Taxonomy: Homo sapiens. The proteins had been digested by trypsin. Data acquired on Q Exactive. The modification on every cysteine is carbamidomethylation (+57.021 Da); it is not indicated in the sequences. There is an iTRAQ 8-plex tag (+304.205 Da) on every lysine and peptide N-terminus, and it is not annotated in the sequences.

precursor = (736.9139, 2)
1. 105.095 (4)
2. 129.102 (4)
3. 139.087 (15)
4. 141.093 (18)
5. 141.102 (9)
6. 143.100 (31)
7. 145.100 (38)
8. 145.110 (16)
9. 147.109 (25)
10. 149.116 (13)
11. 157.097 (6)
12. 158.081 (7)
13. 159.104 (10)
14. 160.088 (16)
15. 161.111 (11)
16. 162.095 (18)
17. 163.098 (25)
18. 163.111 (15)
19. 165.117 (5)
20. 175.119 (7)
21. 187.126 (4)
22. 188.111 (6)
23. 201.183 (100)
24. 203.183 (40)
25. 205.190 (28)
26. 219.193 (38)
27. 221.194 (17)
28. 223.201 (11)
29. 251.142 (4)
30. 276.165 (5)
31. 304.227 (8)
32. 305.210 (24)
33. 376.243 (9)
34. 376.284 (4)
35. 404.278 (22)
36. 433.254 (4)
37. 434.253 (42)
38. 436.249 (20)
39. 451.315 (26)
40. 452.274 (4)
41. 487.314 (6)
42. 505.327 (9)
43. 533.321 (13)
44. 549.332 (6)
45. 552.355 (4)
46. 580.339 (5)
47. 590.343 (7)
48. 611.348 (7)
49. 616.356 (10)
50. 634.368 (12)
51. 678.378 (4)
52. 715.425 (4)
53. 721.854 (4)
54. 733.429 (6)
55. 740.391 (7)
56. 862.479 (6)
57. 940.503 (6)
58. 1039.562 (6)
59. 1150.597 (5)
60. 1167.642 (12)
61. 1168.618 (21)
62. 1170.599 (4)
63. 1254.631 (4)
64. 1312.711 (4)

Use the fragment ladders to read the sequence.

The 2+ precursor ion, m/z 736.9139, has neutral mass 1471.813 Da.

The y series is read from the C-terminus and starts from water plus a proton (19.018):
y1 451.315: +432.297 = K(+304.21)
y2 611.348: +160.033 = C(+57.02)
y3 740.391: +129.043 = E
y5 940.503: +200.112 = possibly L/I + S, or T + V
y6 1039.562: +99.059 = V
MH+ minus the last y ion: 433.26 = E with the terminal +304.21

b ions, from the N-terminus, starting at a proton (1.007):
b1 434.253: +433.246 = E with the terminal +304.21
b2 533.321: +99.068 = V
b3 634.368: +101.047 = T
b5 862.479: +228.111 = possibly D + L/I, or E + V, or M + P
The last b ion falls 592.33 short of MH+ minus water, which corresponds to possibly C(+57.02) + K(+304.21)

From b 634.368, y 740.391 and the neutral mass: 99.07 = V

With a calculated mass of 1471.817 Da, EVTVECK is the matched peptide.

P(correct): 0.99
What each peak is: 305.210 cleaved tag, 434.253 b1, 451.315 y1, 505.327 a2, 533.321 b2, 611.348 y2, 616.356 b3-H2O, 634.368 b3, 715.425 b4-H2O, 740.391 y3, 862.479 b5, 940.503 y5, 1039.562 y6